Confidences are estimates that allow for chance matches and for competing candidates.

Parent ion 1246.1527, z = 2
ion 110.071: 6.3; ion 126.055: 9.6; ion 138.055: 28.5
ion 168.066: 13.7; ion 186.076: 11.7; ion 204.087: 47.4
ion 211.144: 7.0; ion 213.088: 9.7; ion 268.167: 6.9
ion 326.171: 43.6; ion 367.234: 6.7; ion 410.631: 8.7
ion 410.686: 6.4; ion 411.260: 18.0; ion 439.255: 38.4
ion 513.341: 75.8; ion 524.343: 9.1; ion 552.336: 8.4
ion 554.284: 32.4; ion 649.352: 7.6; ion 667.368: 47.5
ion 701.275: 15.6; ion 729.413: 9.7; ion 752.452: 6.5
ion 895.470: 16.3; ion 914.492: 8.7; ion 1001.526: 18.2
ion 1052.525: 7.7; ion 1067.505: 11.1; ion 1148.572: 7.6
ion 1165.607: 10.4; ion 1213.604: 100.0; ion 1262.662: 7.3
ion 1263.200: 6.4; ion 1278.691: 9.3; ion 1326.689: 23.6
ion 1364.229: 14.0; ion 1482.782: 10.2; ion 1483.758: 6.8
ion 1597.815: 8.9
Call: LPDLLDIDNGVIPDSGQSEPGLVK (99%)
Theoretical neutral mass: 2490.2853 Da; Error: +2.2 ppm; Intensity explained: 71%; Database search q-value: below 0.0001; Residues the ladder does not order: L1-P2, I7-D8, G10-V11, P13-D14, G16-Q17, S18-E19, P20-K24
Explained peaks:
ion 110.071: 6.3 = ?; ion 126.055: 9.6 = ?; ion 138.055: 28.5 = ?
ion 168.066: 13.7 = ?; ion 186.076: 11.7 = ?; ion 204.087: 47.4 = ?
ion 211.144: 7.0 = b2; ion 213.088: 9.7 = int(PD); ion 268.167: 6.9 = int(PGL)
ion 326.171: 43.6 = b3; ion 367.234: 6.7 = int(GVIP); ion 410.631: 8.7 = ?
ion 410.686: 6.4 = ?; ion 411.260: 18.0 = a4; ion 439.255: 38.4 = b4
ion 513.341: 75.8 = y5; ion 524.343: 9.1 = a5; ion 552.336: 8.4 = b5
ion 554.284: 32.4 = int(PDLLD); ion 649.352: 7.6 = b6-H2O; ion 667.368: 47.5 = b6
ion 701.275: 15.6 = ?; ion 729.413: 9.7 = y7; ion 752.452: 6.5 = ?
ion 895.470: 16.3 = b8; ion 914.492: 8.7 = y9; ion 1001.526: 18.2 = y10
ion 1052.525: 7.7 = ?; ion 1067.505: 11.1 = ?; ion 1148.572: 7.6 = b11-NH3
ion 1165.607: 10.4 = b11; ion 1213.604: 100.0 = y12; ion 1262.662: 7.3 = ?
ion 1263.200: 6.4 = ?; ion 1278.691: 9.3 = b12; ion 1326.689: 23.6 = y13
ion 1364.229: 14.0 = ?; ion 1482.782: 10.2 = y15; ion 1483.758: 6.8 = ?
ion 1597.815: 8.9 = ?

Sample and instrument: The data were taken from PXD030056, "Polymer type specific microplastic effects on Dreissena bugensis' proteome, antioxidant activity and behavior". organism=Dreissena rostriformis bugensis. Recorded for this sample: material: digestive gland. Digestion was done with trypsin. Measurements were performed with Q Exactive HF-X as the instrument.